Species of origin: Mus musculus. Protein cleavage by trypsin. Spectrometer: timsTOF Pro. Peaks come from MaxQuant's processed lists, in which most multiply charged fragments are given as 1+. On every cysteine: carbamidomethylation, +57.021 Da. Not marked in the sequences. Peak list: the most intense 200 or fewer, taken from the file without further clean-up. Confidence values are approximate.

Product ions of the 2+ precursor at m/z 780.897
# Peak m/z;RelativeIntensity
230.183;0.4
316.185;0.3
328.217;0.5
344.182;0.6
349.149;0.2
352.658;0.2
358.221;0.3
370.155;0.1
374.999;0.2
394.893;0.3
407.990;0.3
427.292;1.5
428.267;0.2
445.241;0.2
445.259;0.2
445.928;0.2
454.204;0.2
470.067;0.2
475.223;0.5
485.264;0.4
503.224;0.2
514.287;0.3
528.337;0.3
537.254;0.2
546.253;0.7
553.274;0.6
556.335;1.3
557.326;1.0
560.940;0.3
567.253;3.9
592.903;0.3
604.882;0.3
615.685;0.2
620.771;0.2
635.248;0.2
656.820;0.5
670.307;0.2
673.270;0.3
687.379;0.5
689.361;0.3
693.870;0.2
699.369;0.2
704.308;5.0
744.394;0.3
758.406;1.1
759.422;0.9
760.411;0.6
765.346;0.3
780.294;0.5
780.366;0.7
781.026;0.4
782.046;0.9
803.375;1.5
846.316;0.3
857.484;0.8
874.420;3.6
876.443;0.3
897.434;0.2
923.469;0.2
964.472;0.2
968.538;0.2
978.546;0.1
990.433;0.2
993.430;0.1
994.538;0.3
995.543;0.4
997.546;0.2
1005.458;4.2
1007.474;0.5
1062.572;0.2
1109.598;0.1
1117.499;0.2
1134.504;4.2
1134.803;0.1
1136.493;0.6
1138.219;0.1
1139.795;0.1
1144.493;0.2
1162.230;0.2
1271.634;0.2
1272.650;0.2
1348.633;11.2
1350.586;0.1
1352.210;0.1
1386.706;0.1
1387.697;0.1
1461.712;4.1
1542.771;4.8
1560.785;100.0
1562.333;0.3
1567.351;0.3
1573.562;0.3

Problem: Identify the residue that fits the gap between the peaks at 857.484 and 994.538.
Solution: Here the gap is 137.054, a match for histidine (H) with its residue mass of 137.059.

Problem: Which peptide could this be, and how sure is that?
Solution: {"VLK(+86.04)EMAVHNYDR": 0.90}

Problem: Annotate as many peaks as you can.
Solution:
1560.785 prec
1348.633 y_10
704.308 y_5
1005.458 y_8
1134.504 y_9
1461.712 y_11
567.253 y_4
874.420 y_7
803.375 y_6
427.292 b_3
556.335 b_4
758.406 b_6
857.484 b_7
475.223 int K(+86.04)EM
687.379 b_5
994.538 b_8
528.337 a_4
503.224 y_8²⁺
1271.634 b_10